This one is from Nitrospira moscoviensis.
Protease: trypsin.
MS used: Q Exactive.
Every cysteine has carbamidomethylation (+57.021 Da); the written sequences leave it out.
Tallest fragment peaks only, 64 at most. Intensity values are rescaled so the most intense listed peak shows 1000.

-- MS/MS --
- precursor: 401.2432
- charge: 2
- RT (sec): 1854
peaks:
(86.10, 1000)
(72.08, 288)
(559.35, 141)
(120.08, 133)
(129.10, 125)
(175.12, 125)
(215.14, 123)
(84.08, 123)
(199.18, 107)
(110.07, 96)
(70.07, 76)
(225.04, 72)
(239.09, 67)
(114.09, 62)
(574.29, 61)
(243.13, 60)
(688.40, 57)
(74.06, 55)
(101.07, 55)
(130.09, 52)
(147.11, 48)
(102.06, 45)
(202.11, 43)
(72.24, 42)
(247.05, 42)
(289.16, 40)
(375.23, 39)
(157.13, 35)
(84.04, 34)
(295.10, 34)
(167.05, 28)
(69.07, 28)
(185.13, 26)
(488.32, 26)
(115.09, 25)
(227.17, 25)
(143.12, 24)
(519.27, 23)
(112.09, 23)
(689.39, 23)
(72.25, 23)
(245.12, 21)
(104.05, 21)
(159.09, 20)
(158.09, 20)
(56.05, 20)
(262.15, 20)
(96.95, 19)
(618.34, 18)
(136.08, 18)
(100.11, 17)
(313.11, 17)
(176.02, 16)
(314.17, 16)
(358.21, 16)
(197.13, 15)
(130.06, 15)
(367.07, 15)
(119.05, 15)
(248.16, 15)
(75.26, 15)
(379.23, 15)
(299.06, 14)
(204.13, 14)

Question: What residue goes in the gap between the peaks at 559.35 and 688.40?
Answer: It works out to 129.05, which fits glutamate (E) (residue mass 129.04).

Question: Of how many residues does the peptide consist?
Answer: It has 7 residues.

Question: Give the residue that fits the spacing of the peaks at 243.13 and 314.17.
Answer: Difference 71.04, in line with alanine (A) (residue mass 71.04).

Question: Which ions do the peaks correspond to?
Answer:
imm. E-H2O 84.04
imm. L/I 86.10
imm. E 102.06
imm. R-NH3 112.09
internal AL-CO 157.13
y1-NH3 158.09
y1 175.12
internal AL 185.13
internal LL-CO 199.18
a2 215.14
internal LL 227.17
b2 243.13
y2-NH3 245.12
y2 262.15
b3 314.17
y3-NH3 358.21
y3 375.23
y4 488.32
y5 559.35
y6 688.40

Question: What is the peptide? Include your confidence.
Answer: IEALLSR (confidence 85%); alternatively LEALISR (confidence 15%)

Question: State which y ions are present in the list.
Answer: y1, y2, y3, y4, y5 and y6.